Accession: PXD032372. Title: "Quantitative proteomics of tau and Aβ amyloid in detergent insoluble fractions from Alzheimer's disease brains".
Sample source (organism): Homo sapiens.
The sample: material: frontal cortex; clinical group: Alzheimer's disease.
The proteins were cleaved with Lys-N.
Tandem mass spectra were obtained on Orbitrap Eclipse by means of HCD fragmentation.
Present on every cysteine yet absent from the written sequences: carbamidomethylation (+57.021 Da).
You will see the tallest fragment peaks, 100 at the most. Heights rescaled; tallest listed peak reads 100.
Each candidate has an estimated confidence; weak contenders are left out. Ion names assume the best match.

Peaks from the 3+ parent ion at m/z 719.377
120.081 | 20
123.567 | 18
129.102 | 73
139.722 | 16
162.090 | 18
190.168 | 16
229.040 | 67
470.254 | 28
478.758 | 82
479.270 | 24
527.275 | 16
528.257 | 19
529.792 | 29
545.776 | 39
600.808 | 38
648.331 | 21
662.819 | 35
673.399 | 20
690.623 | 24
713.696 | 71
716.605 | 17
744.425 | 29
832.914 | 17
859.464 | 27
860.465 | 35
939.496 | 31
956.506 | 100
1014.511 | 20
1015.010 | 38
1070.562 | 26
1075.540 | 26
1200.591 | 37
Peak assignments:
m/z 120.081: imm(F)
m/z 470.254: b(9)++
m/z 478.758: y(9)++
m/z 527.275: y(10)-NH3++
m/z 600.808: b(11)++
m/z 673.399: y(6)
m/z 713.696: parent-NH3+++
m/z 744.425: y(7)
m/z 859.464: y(8)
m/z 939.496: b(9)
m/z 956.506: y(9)
m/z 1014.511: y(19)++
m/z 1015.010: y(19)++ isotope
m/z 1070.562: y(10)
m/z 1200.591: b(11)
Putative peptide: KGTVRPANDFNPDADAKALR - 0.90
Mods: none; Elemental formula: C92H150N30O30; From protein: Annexin A6 (ANXA6, P08133); Observed mass: 2155.109 Da